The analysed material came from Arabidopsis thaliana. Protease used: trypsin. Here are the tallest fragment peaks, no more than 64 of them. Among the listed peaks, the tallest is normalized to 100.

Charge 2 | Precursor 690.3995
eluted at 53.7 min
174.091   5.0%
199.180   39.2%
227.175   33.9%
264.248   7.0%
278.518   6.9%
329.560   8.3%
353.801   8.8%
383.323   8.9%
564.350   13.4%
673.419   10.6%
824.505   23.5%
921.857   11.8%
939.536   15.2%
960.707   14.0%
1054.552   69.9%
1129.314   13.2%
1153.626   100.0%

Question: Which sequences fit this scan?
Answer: LLVDDFLYLIR
Certainty: near certain, 99%

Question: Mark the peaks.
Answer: y4 (564.350); y6 +FL (824.505); y7 +D (939.536); y8 +D (1054.552); y9 +V (1153.626); b2 +LL (227.175); a2 (199.180)

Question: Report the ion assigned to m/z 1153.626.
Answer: m/z 1153.626 is y9: the last 9 residues (VDDFLYLIR), charge 1+.

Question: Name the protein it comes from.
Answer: Transcription initiation factor TFIID subunit 13 (TAF13, Q6NQH4), residues 81 to 91; number of other genes with the same peptide: 1.

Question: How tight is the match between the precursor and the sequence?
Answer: Compared with the calculated m/z (690.4003), the error amounts to -1.2 ppm.